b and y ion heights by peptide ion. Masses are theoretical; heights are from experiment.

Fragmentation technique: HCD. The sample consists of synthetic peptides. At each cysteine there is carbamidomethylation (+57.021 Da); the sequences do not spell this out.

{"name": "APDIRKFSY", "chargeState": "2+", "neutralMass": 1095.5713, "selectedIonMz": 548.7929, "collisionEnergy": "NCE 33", "msms": [[169.097,8,"b2+"],[182.081,17,"y1+"],[269.113,19,"y2+"],[284.124,9,"b3+"],[407.235,32,"y6++"],[414.740,8,"b7++"],[416.182,1,"y3+"],[458.256,8,"b8++"],[464.748,7,"y7++"],[513.274,100,"y8++"],[544.277,3,"y4+"],[553.309,2,"b5+"],[681.404,6,"b6+"],[700.378,8,"y5+"],[813.462,22,"y6+"],[828.473,5,"b7+"],[915.505,2,"b8+"],[928.489,30,"y7+"],[1025.542,8,"y8+"]]}

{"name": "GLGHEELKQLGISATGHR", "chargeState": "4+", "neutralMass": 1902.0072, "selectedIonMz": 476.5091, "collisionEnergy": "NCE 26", "msms": [[156.593,3,"y2++"],[171.113,13,"b2+"],[175.119,10,"y1+"],[185.103,7,"y3++"],[228.134,2,"b3+"],[235.627,34,"y4++"],[271.146,16,"y5++"],[312.178,11,"y2+"],[314.662,44,"y6++"],[365.193,5,"b4+"],[369.199,69,"y3+"],[371.204,5,"y7++"],[388.212,5,"b11+++"],[399.714,11,"y8++"],[427.586,8,"y12+++"],[432.732,3,"b8++"],[454.917,13,"b13+++"],[456.257,13,"y9++"],[470.247,100,"y4+"],[494.236,5,"b5+"],[496.762,16,"b9++"],[512.279,8,"b15+++"],[520.286,5,"y10++"],[541.284,41,"y5+"],[553.304,20,"b10++"],[559.301,10,"y15+++"],[578.308,57,"y16+++"],[581.814,74,"b11++"],[584.333,3,"y11++"],[623.278,20,"b6+"],[628.316,64,"y6+"],[638.356,38,"b12++"],[681.872,20,"b13++"],[717.391,13,"b14++"],[736.362,31,"b7+"],[741.400,3,"y7+"],[769.918,5,"y14++"],[798.422,10,"y8+"],[864.457,10,"b8+"],[911.506,2,"y9+"],[992.516,2,"b9+"]]}

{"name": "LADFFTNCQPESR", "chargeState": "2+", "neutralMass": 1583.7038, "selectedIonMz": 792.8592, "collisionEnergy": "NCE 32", "msms": [[175.119,10,"y1+"],[185.128,23,"b2+"],[262.151,29,"y2+"],[300.155,69,"b3+"],[391.194,4,"y3+"],[447.224,9,"b4+"],[488.246,86,"y4+"],[496.217,2,"y8++"],[569.751,3,"y9++"],[594.292,4,"b5+"],[616.305,19,"y5+"],[643.285,1,"y10++"],[695.340,2,"b6+"],[776.336,33,"y6+"],[809.383,1,"b7+"],[890.378,49,"y7+"],[969.413,2,"b8+"],[991.426,100,"y8+"],[1138.495,62,"y9+"],[1285.563,15,"y10+"],[1400.590,17,"y11+"],[1471.627,4,"y12+"]]}

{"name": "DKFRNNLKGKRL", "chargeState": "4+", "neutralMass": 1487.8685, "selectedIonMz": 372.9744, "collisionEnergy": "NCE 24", "msms": [[237.163,8,"y4++"],[244.129,3,"b2+"],[301.211,1,"y5++"],[357.753,2,"y6++"],[366.900,5,"y9+++"],[388.196,5,"b6++"],[414.774,1,"y7++"],[415.923,100,"y10+++"],[444.738,4,"b7++"],[458.621,14,"y11+++"],[471.796,2,"y8++"],[473.319,17,"y4+"],[508.785,2,"b8++"],[601.414,2,"y5+"]]}

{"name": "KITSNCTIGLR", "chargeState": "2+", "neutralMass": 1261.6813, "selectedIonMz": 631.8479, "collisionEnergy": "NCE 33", "msms": [[175.119,9,"y1+"],[242.186,10,"b2+"],[288.203,1,"y2+"],[343.234,4,"b3+"],[345.224,9,"y3+"],[458.309,4,"y4+"],[511.258,2,"y9++"],[559.356,6,"y5+"],[719.387,10,"y6+"],[833.430,11,"y7+"],[918.471,2,"b8+"],[920.462,25,"y8+"],[1021.510,100,"y9+"],[1134.594,26,"y10+"]]}

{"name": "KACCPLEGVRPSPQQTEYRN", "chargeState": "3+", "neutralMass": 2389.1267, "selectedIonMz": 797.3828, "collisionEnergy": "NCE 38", "msms": [[133.061,19,"y1+"],[200.139,20,"b2+"],[289.162,7,"y2+"],[360.170,24,"b3+"],[452.225,67,"y3+"],[518.246,7,"y8++"],[520.201,9,"b4+"],[581.268,4,"y4+"],[586.289,4,"b10++"],[678.332,2,"b12++"],[682.315,9,"y5+"],[688.339,6,"y11++"],[737.873,2,"y12++"],[766.384,57,"y13++"],[790.887,4,"b14++"],[810.374,9,"y6+"],[830.906,22,"y14++"],[859.380,4,"b7+"],[887.448,17,"y15++"],[905.440,4,"b16++"],[916.402,6,"b8+"],[935.974,100,"y16++"],[938.433,4,"y7+"],[1015.989,33,"y17++"],[1035.485,15,"y8+"],[1051.493,9,"b18++"],[1096.005,30,"y18++"],[1122.517,9,"y9+"],[1131.523,37,"y19++"],[1219.570,35,"y10+"]]}

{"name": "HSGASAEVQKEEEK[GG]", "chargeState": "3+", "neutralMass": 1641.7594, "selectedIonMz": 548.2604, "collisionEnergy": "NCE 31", "msms": [[225.098,31,"b2+"],[261.156,49,"y1+"],[320.638,9,"b7++"],[353.157,6,"b4+"],[370.172,9,"b8++"],[390.198,8,"y2+"],[440.189,17,"b5+"],[511.226,41,"b6+"],[562.770,19,"b11++"],[627.291,33,"b12++"],[640.269,100,"b7+"],[691.813,40,"b13++"],[709.842,9,"y12++"],[739.337,36,"b8+"],[776.378,22,"y5+"],[867.396,32,"b9+"],[904.437,22,"y6+"],[1003.505,10,"y7+"]]}

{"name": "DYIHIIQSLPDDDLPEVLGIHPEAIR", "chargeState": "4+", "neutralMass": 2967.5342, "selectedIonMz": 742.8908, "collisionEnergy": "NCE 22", "msms": [[442.237,3,"b7++"],[444.254,6,"y12+++"],[485.753,12,"b8++"],[542.295,6,"b9++"],[585.336,2,"y5+"],[629.327,83,"y17+++"],[642.325,2,"b5+"],[665.878,31,"y12++"],[667.021,2,"y18+++"],[722.394,5,"y6+"],[755.409,3,"b6+"],[763.362,2,"b13++"],[779.933,2,"y14++"],[819.904,3,"b14++"],[837.446,4,"y15++"],[883.467,4,"b7+"],[894.960,4,"y16++"],[943.486,100,"y17++"],[970.499,16,"b8+"],[1083.583,11,"b9+"]]}

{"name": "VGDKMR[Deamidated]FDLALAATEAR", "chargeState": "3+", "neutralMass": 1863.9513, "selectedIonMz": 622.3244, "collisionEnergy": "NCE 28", "msms": [[157.097,1,"b2+"],[175.119,3,"y1+"],[246.156,12,"y2+"],[366.206,4,"y7++"],[375.199,7,"y3+"],[400.219,1,"b4+"],[475.724,12,"b8++"],[476.246,27,"y4+"],[531.260,3,"b5+"],[532.266,12,"b9++"],[547.283,69,"y5+"],[567.784,13,"b10++"],[618.321,100,"y6+"],[624.326,5,"b11++"],[688.345,3,"b6+"],[731.405,52,"y7+"],[802.442,27,"y8+"],[835.413,1,"b7+"],[883.449,2,"y16++"],[915.526,4,"y9+"],[950.440,19,"b8+"],[1030.553,3,"y10+"],[1063.524,5,"b9+"],[1134.561,21,"b10+"]]}